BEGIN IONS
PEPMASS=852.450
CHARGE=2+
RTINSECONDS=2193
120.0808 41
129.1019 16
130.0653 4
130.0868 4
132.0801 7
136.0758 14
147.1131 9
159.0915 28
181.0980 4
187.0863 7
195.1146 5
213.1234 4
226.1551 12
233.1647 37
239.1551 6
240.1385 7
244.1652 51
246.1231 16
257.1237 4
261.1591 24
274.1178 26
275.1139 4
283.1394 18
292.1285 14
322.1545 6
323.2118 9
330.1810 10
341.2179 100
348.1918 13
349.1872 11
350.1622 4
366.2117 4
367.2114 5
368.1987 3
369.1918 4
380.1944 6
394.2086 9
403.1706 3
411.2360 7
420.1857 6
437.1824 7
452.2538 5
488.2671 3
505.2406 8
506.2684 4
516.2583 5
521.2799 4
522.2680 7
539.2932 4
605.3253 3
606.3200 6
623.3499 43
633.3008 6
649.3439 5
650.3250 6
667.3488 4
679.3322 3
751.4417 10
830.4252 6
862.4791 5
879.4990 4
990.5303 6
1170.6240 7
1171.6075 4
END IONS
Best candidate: YLAWYQQKPGQPPK (firm, 99%)
Modified residues: none
Chemical formula: C82H118N20O20
Theoretical neutral mass: 1702.8831 Da
Intensity explained: 55%
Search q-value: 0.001
Precursor neutral mass: 1702.885 Da
Peptide ends: one end was not made by the enzyme
Order not fixed by the main ion series: Y1-A3, Y5-Q6, P9-Q11
Marked peaks:
y1: 147.1131
y2: 244.1652
y3: 341.2179
y6: 623.3499
y7: 751.4417
y8: 879.4990
y10: 1170.6240
b3: 348.1918
y1-18: 129.1019
y1-17: 130.0868
y2-18: 226.1551
y4-17: 452.2538
y6-17: 606.3200
y8-17: 862.4791
y9-17: 990.5303
b3-18: 330.1810
b4-18: 516.2583
internal QQ: 257.1237
internal PGQ: 283.1394
internal YQ: 292.1285
internal PGQP: 380.1944
internal QKPG: 411.2360
internal YQQ: 420.1857
Y immonium: 136.0758
W immonium: 159.0915

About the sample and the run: The specimen is from Mus musculus. Recorded for this sample: material: cerebral cortex; genotype: Cre control; sex: male; time: 3 months of age; extract: anti-14-3-3θ immunoprecipitation. Enzymatic digestion was performed using trypsin. The instrument in this experiment was LTQ Orbitrap Velos; ions were fragmented by HCD.